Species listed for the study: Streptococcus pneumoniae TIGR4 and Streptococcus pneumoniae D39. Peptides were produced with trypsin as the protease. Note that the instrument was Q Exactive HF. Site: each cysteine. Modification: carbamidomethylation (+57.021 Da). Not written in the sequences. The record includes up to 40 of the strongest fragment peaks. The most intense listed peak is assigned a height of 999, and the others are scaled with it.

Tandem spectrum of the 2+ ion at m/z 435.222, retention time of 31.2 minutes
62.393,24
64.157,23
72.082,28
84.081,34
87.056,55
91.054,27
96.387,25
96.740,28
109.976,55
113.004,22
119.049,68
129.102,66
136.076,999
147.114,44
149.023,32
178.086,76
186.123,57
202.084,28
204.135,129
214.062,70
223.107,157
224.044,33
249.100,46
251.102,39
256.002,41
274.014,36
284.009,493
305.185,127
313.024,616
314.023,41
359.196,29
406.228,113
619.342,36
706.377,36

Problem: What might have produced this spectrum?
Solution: YSNVTTGK
Probability correct: 99%

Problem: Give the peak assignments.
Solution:
mz,ion
72.082,immonium V
84.081,immonium K-NH3
87.056,immonium N
129.102,y1-H2O
136.076,immonium Y
147.114,y1
186.123,y2-H2O
202.084,int. SN
204.135,y2
223.107,a2
251.102,b2
305.185,y3
359.196,int. VTTG
406.228,y4
619.342,y6
706.377,y7

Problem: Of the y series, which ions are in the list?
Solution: y1, y2, y3, y4, y6 and y7.

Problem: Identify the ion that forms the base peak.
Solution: m/z 136.076 is immonium Y: the immonium ion of tyrosine.